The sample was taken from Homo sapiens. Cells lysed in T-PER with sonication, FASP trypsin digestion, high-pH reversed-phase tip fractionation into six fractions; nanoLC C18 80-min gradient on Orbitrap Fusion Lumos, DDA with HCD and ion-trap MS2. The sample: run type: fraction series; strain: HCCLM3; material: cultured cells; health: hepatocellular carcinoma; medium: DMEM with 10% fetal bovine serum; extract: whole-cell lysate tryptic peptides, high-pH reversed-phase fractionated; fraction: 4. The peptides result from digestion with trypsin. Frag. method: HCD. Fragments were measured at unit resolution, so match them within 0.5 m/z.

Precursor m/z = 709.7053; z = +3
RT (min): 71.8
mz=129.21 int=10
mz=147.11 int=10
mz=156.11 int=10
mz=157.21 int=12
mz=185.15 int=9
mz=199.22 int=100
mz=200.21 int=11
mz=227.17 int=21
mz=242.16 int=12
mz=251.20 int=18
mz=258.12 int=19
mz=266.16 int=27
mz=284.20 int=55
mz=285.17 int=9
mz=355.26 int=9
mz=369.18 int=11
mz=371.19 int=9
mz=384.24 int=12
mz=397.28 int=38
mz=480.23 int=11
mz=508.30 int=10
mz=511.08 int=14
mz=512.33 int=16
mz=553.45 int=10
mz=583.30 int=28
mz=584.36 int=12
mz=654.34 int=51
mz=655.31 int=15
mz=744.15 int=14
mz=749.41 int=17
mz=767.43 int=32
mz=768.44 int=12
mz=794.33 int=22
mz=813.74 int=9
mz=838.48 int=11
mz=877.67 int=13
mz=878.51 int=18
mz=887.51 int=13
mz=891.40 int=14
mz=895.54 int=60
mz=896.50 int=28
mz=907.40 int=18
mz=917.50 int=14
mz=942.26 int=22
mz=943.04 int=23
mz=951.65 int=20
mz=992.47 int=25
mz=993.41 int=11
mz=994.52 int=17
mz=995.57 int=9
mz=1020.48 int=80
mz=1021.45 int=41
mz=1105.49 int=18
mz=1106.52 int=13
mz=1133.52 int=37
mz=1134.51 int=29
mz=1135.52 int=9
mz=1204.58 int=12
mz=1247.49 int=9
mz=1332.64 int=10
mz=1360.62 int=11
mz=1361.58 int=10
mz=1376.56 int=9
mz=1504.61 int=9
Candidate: LIQEQEQELVGALAADLHK, carrying a sodium ion in place of a proton (+21.982 Da) at an undetermined site
Est. probability: 90%
From protein: Aldehyde dehydrogenase, dimeric NADP-preferring (ALDH3A1, P30838) | Residues: 36-54
Identified fragments:
- y1, 147.11
- a2, 199.22
- b2, 227.17
- y2-18, 266.16
- y2, 284.20
- b3, 355.26
- y7^2+, 384.24
- y3, 397.28
- y4, 512.33
- y5, 583.30
- y6, 654.34
- y6 isotope, 655.31
- y7-18 or y14-18^2+, 749.41
- y7, 767.43
- y7 isotope, 768.44
- y8, 838.48
- y9, 895.54
- y9 isotope, 896.50
- a8, 992.47
- y10, 994.52
- y10 isotope, 995.57
- b8, 1020.48
- b8 isotope, 1021.45
- b9, 1133.52
- b9 isotope, 1134.51
- b12, 1360.62
- b12 isotope, 1361.58